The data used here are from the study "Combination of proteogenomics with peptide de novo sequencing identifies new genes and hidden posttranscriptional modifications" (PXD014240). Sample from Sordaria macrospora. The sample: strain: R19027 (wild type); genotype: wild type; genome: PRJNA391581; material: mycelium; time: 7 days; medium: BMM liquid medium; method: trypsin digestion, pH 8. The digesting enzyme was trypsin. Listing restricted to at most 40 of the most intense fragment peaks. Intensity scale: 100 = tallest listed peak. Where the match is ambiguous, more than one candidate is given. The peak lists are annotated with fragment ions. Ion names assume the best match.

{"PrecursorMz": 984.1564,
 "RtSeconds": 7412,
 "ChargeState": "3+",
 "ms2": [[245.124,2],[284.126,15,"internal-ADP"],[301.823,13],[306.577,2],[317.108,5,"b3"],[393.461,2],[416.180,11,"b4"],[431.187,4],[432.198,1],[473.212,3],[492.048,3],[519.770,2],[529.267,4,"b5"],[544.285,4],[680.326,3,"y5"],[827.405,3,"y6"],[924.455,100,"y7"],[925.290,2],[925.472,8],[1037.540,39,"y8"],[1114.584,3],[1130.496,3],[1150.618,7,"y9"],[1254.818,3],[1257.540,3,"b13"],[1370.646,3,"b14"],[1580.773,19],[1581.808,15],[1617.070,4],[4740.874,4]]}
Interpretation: DSNVLGDADPSSVLPADFIIPFENVYR [0.90]
Theoretical neutral mass: 2949.4396 Da; Precursor mass error: +2.6 ppm; Bonds covered: 10 of 26; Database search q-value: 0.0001; Species: Sordaria macrospora; Precursor neutral mass: 2949.447 Da